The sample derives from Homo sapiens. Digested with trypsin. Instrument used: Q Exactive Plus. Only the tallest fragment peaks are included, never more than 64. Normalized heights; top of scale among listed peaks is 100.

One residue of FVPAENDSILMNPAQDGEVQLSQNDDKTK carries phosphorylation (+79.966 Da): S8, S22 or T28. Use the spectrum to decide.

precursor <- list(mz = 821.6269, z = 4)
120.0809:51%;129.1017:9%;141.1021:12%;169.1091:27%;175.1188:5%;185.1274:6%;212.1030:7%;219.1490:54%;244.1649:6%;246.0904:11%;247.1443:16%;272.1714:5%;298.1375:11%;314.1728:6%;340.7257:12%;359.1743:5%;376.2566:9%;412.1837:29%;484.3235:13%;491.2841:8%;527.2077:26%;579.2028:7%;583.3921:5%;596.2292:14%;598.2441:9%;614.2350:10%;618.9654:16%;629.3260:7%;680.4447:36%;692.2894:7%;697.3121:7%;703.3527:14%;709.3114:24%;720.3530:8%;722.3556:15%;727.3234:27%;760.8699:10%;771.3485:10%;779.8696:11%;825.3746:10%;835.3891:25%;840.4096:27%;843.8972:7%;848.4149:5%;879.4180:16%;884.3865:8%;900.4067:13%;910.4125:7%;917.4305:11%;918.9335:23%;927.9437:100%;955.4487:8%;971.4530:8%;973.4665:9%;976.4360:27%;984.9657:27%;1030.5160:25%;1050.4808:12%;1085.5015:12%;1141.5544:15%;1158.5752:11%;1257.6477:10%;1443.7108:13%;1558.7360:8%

Fits S22, not T28: y3 at 376.2566, y4 at 491.2841 and y6 at 720.3530. The modification must be on S22, not on S8, to fit y13(2+) at 771.3485 and b9 at 973.4665. The peptide is FVPAENDSILMNPAQDGEVQLS(+79.97)QNDDKTK, with the modification on S22.

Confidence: 0.99
Marked peaks: 927.9437 y17-98(2+), 219.1490 a2, 120.0809 Imm-F, 412.1837 int. PAEN, 984.9657 y18-98(2+), 527.2077 int. PAEND, 1030.5160 y9-98, 879.4180 y16-98(2+), 247.1443 b2, 722.3556 y13-98(2+), 1443.7108 y13-98, 1050.4808 y19-98(2+), 1158.5752 y10-98, 917.4305 y8-98, 779.8696 y14-98(2+), 246.0904 int. MN, 1257.6477 y11-98, 771.3485 y13(2+), 973.4665 b9, 376.2566 y3, 129.1017 y1-18, 884.3865 y15-17(2+), 720.3530 y6, 955.4487 b9-18, 1558.7360 y14-98, 491.2841 y4, 843.8972 y15-98(2+), 212.1030 int. NP, 629.3260 y11-98(2+), 359.1743 int. LMN, 848.4149 y7